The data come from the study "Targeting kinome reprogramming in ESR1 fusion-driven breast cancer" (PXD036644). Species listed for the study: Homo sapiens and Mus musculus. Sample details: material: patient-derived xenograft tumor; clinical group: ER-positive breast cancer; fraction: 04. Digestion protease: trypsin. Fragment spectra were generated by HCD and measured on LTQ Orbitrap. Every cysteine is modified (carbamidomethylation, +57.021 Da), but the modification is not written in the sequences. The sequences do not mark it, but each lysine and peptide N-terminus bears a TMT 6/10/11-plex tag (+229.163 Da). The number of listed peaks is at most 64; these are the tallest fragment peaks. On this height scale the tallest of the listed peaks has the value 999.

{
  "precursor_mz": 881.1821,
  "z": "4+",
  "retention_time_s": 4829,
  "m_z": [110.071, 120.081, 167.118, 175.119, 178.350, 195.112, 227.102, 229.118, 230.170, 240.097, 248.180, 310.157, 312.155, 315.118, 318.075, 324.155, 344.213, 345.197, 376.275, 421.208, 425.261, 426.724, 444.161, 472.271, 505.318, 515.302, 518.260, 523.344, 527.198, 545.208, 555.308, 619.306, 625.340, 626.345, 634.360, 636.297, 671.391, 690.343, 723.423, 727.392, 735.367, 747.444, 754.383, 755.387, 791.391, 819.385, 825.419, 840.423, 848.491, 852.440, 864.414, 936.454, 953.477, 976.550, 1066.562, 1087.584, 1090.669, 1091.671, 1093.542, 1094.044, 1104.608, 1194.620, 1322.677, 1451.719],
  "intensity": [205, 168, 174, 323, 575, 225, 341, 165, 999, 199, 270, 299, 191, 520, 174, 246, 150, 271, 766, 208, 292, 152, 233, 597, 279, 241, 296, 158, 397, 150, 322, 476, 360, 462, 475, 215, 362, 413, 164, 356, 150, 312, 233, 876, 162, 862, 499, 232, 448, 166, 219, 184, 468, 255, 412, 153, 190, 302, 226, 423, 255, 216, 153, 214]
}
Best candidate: NQM[Oxidation]AEPPPPEPPAGPSEVEQQLQAEAEHLR (99%)
Elemental formula: C148[13C]4H238N41[15N]O52S
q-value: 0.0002
Protein: Golgin subfamily A member 2 (GOLGA2, Q08379)
Protein positions: 444-473
Species: Homo sapiens
Measured neutral mass: 3520.699 Da
Ion assignments: y1 (175.119) | y3 (425.261) | y5 (625.340) | y6 (754.383) | y7 (825.419) | y8 (953.477) | y9 (1066.562) | y10 (1194.620) | y11 (1322.677) | y12 (1451.719) | y14++ (840.423) | y20++ (1093.542) | b1 (344.213) | b2 (472.271) | b3 (619.306) | b4 (690.343) | b5 (819.385) | y8-NH3 (936.454) | b3-CH4SO (555.308) | b4-CH4SO (626.345) | b5-CH4SO (755.387) | b6-CH4SO (852.440) | a5 (791.391) | internal-EPP (324.155) | internal-EPPP (421.208) | internal-PPPPE (518.260) | H immonium (110.071) | tag ion (230.170) | y20++ iso1 (1094.044)